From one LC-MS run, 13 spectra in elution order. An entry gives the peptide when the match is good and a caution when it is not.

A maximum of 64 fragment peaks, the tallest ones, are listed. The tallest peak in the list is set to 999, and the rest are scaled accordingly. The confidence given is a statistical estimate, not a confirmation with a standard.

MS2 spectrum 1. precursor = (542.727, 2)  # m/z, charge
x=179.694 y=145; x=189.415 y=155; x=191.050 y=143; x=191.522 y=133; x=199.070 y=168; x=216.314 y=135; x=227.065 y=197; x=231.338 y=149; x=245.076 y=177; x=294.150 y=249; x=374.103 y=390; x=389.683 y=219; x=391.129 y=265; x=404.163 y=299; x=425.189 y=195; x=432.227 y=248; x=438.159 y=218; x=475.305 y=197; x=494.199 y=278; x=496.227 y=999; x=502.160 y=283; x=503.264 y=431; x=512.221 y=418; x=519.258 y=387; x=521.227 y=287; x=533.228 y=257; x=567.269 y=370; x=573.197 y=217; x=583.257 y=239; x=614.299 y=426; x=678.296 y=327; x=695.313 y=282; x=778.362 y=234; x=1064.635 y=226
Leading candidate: not identified

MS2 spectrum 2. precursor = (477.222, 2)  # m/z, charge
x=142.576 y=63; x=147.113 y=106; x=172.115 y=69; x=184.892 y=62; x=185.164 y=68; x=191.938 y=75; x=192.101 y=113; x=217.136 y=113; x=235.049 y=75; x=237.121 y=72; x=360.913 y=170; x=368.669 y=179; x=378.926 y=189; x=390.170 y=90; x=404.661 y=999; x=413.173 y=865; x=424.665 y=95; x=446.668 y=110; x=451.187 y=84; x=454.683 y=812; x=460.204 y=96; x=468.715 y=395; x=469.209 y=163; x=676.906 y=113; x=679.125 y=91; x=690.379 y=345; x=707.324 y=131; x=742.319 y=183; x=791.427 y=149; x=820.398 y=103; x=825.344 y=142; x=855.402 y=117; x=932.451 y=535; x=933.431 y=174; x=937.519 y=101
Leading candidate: no peptide assigned

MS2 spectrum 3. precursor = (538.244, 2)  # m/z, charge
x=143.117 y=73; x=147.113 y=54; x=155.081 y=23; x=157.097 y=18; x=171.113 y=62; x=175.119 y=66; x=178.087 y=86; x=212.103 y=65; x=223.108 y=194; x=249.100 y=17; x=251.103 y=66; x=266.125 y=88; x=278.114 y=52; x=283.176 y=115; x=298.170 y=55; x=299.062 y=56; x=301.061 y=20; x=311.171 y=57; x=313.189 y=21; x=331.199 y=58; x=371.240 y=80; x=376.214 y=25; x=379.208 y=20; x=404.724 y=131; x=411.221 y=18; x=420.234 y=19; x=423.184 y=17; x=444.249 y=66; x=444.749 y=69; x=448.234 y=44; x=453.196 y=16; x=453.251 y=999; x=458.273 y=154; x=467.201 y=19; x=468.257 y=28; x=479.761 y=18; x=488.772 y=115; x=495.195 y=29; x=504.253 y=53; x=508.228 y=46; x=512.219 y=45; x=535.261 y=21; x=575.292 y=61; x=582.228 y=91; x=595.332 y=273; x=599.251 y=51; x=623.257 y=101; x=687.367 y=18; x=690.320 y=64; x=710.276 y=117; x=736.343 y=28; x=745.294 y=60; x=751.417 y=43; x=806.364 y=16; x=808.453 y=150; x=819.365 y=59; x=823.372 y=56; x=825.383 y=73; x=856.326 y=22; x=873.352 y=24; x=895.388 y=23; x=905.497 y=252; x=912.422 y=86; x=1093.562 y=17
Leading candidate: YSFEELC(+57.02)K
Conf.: doubtful, 35%
Peak assignments:
* 223.108 = a2
* 912.422 = y7
* 825.383 = y6
* 251.103 = b2
* 147.113 = y1
* 895.388 = y7-NH3
* 420.234 = y3
Likely also present: GVVEDAGGTGGR [z=2] - b2 157.097, y1 175.119, y6 504.253, y7 575.292, y8 690.320, y9 819.365

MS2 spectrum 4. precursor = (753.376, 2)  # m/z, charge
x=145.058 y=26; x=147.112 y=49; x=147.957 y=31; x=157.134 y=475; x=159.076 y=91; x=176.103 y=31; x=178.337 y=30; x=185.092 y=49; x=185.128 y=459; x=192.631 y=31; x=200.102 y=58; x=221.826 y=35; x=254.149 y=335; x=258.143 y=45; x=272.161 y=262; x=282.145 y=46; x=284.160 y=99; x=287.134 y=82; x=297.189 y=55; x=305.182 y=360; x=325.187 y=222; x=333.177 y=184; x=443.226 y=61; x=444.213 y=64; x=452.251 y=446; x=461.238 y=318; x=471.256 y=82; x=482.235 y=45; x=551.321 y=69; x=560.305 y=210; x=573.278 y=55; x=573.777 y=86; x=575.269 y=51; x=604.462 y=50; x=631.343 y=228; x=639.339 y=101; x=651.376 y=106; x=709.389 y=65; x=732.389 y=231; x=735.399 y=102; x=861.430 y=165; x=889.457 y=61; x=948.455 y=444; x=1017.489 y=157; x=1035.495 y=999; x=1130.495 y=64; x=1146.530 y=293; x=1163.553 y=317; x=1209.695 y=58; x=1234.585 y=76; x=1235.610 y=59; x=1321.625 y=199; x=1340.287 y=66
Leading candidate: IASTETGNLTENQK
Conf.: tentative, 55%
Peak assignments:
* 157.134 = a2
* 185.128 = b2
* 254.149 = b3-H2O
* 272.161 = b3
* 732.389 = y6
* 1321.625 = y12
* 1234.585 = y11
* 443.226 = y8-H2O 2+
* 147.112 = y1
* 258.143 = y2-NH3

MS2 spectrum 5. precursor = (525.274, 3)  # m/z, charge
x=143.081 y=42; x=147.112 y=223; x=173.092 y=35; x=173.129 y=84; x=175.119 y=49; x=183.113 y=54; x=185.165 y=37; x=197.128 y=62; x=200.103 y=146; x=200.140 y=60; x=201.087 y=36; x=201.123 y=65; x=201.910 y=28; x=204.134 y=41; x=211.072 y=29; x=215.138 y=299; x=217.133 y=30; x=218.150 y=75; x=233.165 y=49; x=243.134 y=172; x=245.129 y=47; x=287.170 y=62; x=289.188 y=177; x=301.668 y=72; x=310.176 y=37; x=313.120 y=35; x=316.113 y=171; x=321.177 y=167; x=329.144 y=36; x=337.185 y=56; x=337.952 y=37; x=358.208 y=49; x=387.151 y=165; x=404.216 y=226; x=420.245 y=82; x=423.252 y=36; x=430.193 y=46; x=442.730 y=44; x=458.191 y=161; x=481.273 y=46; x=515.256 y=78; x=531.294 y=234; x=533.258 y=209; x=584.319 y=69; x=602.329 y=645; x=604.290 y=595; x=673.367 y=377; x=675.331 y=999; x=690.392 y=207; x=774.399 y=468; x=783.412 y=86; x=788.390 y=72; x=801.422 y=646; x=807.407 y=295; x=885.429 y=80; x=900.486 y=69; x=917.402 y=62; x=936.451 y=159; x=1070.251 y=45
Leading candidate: not identified

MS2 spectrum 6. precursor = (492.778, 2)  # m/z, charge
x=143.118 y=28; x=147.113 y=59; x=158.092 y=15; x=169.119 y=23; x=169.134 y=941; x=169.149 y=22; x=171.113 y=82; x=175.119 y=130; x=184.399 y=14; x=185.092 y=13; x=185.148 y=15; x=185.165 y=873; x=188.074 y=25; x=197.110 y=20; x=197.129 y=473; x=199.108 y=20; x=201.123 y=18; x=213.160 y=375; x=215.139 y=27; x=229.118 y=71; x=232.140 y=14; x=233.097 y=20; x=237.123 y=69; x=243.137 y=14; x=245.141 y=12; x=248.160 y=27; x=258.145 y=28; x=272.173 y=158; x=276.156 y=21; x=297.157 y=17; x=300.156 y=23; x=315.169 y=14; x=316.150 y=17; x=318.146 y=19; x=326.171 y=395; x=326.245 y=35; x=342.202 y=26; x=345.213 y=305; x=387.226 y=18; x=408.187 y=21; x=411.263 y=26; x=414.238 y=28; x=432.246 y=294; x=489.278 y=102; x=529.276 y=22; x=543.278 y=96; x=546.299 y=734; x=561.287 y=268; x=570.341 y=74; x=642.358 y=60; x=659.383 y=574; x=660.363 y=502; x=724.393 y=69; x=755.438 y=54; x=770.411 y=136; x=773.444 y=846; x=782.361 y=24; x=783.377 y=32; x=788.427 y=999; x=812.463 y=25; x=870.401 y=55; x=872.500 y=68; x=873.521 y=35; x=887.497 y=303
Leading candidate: PVEIGGSLGR
Conf.: fairly confident, 90%
Modified residues: none
Peak assignments:
* 788.427 = y8
* 169.134 = a2
* 546.299 = y6
* 659.383 = y7
* 197.129 = b2
* 326.171 = b3
* 887.497 = y9
* 770.411 = y8-H2O
* 175.119 = y1
* 489.278 = y5
* 171.113 = int(IG)
* 229.118 = int(VE)
* 642.358 = y7-NH3
* 143.118 = int(IG-CO)
* 258.145 = int(GSL)
* 342.202 = int(VEI)
* 300.156 = int(EIG)
* 529.276 = y6-NH3
* 201.123 = int(SL)
* 158.092 = y1-NH3
* 315.169 = int(IGGS)
* 232.140 = y2
* 245.141 = y5 2+
Likely also present: LVIVESPTK [z=2] - y1 147.113, b2 213.160, y2 248.160, b3 326.245, y3 345.213, y4 432.246, y5 561.287, y7 773.444

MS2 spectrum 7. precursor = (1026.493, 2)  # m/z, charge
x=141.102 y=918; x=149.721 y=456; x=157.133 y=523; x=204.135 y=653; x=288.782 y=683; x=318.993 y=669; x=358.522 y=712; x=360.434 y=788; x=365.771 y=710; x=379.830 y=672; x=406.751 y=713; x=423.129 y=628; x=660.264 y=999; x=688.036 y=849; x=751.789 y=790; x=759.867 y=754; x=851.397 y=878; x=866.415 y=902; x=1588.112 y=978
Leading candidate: unassigned

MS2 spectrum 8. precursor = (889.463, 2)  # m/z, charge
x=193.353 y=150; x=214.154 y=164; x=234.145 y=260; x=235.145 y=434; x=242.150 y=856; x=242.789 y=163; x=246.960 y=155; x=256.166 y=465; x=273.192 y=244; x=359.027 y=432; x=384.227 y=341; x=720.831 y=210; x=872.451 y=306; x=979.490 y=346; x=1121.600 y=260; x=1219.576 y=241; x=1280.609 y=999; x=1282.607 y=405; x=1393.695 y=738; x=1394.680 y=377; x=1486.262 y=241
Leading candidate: not identified

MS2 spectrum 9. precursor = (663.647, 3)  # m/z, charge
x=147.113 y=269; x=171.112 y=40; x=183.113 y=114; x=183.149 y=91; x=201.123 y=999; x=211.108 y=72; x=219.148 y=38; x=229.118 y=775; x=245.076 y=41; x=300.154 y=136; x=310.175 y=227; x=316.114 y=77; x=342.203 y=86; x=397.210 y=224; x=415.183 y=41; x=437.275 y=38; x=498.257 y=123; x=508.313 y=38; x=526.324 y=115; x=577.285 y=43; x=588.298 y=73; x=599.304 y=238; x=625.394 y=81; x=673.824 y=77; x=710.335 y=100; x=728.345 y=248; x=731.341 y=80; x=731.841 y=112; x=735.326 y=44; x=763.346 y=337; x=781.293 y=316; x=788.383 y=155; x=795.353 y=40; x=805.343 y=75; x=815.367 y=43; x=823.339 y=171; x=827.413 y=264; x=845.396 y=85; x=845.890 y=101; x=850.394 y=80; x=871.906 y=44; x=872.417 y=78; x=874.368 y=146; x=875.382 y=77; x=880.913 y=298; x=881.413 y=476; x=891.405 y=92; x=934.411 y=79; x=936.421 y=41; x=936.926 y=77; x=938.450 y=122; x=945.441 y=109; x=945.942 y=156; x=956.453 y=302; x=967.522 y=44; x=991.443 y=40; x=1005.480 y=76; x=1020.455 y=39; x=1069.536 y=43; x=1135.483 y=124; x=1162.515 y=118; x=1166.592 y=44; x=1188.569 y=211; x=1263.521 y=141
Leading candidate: no peptide assigned
Part of the spectrum fits: EVIIAVVGADEQGEDESVK [z=3] - y1 147.113, b2 229.118, b3 342.203, b5 526.324, y5 577.285, b6 625.394, y7 763.346, y8 891.405, y10 1135.483

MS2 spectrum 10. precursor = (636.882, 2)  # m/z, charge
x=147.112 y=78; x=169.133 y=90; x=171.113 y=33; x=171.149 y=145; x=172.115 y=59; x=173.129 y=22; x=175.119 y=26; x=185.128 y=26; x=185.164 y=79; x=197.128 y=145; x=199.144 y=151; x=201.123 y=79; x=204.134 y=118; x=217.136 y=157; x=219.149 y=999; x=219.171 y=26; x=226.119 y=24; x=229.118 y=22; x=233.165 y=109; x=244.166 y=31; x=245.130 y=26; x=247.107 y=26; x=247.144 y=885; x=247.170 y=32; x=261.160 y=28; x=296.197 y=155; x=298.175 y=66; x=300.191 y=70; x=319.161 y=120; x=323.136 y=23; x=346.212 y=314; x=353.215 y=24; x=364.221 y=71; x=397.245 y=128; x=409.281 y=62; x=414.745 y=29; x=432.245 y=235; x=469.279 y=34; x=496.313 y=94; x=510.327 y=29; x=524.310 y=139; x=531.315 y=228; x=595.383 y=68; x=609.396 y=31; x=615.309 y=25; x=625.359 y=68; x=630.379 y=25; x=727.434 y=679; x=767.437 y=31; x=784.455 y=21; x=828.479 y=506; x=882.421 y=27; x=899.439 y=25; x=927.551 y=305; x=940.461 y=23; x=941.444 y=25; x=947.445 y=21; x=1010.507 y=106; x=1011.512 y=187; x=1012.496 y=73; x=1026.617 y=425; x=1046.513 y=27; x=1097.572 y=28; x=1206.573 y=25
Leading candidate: unknown

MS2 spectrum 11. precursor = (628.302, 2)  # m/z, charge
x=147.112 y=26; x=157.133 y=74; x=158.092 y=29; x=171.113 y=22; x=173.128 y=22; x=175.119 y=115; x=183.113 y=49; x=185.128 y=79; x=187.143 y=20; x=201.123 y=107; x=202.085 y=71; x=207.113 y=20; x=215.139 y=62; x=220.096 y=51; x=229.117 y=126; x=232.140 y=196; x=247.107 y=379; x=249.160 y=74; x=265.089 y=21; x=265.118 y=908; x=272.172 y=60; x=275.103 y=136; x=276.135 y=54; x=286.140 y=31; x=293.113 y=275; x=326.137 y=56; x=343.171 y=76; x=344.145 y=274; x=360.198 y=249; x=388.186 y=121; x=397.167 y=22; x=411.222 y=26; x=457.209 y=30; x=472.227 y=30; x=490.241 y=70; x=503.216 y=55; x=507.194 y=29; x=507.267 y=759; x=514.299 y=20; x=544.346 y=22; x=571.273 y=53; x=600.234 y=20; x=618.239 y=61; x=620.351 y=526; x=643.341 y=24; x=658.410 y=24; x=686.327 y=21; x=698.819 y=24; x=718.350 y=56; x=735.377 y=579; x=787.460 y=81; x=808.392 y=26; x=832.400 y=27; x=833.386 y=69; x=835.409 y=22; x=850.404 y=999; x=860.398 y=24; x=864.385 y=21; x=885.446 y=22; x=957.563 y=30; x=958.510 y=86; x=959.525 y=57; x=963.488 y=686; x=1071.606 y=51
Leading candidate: no peptide assigned

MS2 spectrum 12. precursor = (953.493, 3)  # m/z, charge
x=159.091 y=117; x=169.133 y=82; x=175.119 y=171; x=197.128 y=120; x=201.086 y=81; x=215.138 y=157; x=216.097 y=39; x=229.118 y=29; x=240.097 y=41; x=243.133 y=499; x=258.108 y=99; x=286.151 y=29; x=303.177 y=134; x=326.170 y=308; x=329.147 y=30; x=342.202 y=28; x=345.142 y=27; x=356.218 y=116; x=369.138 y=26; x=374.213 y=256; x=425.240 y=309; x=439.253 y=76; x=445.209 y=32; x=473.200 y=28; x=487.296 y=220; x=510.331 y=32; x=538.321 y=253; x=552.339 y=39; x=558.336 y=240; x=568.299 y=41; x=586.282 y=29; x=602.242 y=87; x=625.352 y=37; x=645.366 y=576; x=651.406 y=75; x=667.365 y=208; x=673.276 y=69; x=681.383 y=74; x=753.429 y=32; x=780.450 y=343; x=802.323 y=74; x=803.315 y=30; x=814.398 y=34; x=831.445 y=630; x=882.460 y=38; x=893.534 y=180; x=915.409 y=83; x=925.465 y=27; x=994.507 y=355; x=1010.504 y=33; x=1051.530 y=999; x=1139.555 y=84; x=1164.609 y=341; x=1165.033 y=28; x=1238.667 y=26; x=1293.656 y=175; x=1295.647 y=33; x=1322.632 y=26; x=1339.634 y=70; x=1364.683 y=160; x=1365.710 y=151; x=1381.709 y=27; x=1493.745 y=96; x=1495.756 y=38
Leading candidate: LEIPVEVISQEQEAELGYWSALAQR
Conf.: tentative, 55%
Other possibilities: LDIPIEVISQEQEAELGYWSALAQR, doubtful, 35%
More than one sequence is compatible with the scan.
Peak assignments under the best match:
* 1051.530 = y9
* 831.445 = y7
* 645.366 = y6
* 243.133 = b2
* 994.507 = y8
* 780.450 = b7
* 1164.609 = y10
* 425.240 = int(PVEV)
* 326.170 = int(PVE)
* 374.213 = y3
* 538.321 = int(PVEVI)
* 558.336 = y5
* 487.296 = y4
* 893.534 = b8
* 1293.656 = y11
* 175.119 = y1
* 1364.683 = y12
* 215.138 = a2
* 1365.710 = b12
* 303.177 = y2
* 197.128 = int(PV)
* 159.091 = imm W
* 356.218 = b3
* 258.108 = int(QE)
* 1493.745 = y13
* 169.133 = int(PV-CO)
* 201.086 = int(EA)
* 439.253 = int(EIPV)
* 681.383 = b6
* 240.097 = int(QE-H2O)
* 216.097 = int(SQ)
* 552.339 = b5
* 625.352 = int(PVEVIS)
* 329.147 = int(QEA)
* 229.118 = int(VE)
* 286.151 = y2-NH3
* 342.202 = int(EVI)
* 473.200 = int(SQEQ)
* 345.142 = int(SQE)

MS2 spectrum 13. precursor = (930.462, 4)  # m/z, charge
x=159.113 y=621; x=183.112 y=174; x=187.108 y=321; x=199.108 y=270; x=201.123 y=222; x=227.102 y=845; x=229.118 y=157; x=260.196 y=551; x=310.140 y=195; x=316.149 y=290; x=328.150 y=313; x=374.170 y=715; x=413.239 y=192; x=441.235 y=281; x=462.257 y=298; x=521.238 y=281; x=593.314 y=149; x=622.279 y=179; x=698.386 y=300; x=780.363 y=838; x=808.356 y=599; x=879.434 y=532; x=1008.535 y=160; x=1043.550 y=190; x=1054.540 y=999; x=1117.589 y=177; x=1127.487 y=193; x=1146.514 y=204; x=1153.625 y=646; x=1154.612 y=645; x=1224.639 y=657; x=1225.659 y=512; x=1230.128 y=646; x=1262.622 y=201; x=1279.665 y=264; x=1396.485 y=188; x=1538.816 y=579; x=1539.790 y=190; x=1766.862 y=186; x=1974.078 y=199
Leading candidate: unassigned

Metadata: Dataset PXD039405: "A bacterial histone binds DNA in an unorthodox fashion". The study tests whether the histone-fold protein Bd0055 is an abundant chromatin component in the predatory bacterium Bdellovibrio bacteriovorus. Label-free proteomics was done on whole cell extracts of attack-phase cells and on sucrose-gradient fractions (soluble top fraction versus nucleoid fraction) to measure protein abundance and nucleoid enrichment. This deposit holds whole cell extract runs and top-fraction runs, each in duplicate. The sample: organism: Bdellovibrio bacteriovorus; material: cells; extract: whole cell extract; method: Q Exactive, HCD, 120 min gradient. Protease: trypsin. Fragmentation method: HCD.